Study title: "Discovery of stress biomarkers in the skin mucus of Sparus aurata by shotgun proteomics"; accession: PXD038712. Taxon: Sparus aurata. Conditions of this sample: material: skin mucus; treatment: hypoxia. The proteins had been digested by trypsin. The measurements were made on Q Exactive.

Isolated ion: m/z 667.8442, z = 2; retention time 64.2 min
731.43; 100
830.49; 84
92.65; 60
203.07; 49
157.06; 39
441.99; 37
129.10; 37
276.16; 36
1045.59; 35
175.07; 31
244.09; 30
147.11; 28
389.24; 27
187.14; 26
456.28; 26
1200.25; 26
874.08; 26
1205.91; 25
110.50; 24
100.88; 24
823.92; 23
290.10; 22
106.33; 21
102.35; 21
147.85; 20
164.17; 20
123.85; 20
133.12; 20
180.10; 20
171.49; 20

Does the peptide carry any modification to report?
The answer is no.

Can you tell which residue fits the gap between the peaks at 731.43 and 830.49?
The residue matching the gap of 99.06 is valine (V), residue mass 99.07.

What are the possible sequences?
SDSSQVTQLLEK
Confidence: very high, 99%

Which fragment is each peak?
147.11 [y1] | 276.16 [y2] | 389.24 [y3] | 731.43 [y6] | 830.49 [y7] | 1045.59 [y9] | 203.07 [b2] | 290.10 [b3] | 129.10 [y1-H2O] | 175.07 [a2] | 456.28 [internal TQLL]

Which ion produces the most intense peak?
m/z 731.43 is due to y6, that is, the last 6 residues (TQLLEK), charge 1+.